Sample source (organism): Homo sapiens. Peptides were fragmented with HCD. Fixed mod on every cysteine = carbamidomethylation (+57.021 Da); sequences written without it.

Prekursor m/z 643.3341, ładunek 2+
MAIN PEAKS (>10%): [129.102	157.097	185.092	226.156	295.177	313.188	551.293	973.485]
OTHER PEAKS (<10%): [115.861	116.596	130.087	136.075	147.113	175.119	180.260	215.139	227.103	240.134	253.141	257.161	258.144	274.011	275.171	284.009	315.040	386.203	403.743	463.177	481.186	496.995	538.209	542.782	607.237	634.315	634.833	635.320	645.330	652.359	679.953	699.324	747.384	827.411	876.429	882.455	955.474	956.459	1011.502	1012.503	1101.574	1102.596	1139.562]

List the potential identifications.
SPKPELTEEQK (confident)

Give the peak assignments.
ion	m/z
y1-H2O+	129.102
y1-NH3+	130.087
y1+	147.113
a2+	157.097
b2+	185.092
int LT	215.139
int PK	226.156
int PE	227.103
y2-H2O+	257.161
y2-NH3+	258.144
y2+	275.171
b3-H2O+	295.177
b3+	313.188
y3-H2O+	386.203
y9-NH3++	542.782
y9++	551.293
y5+	634.315
p-NH3++	634.833
b6+	652.359
int PELTEE	699.324
y6+	747.384
y7+	876.429
b8+	882.455
y8-H2O+	955.474
y8-NH3+	956.459
y8+	973.485
b9+	1011.502
y9+	1101.574
b10+	1139.562

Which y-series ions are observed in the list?
y1, y2, y5, y6, y7, y8 and y9.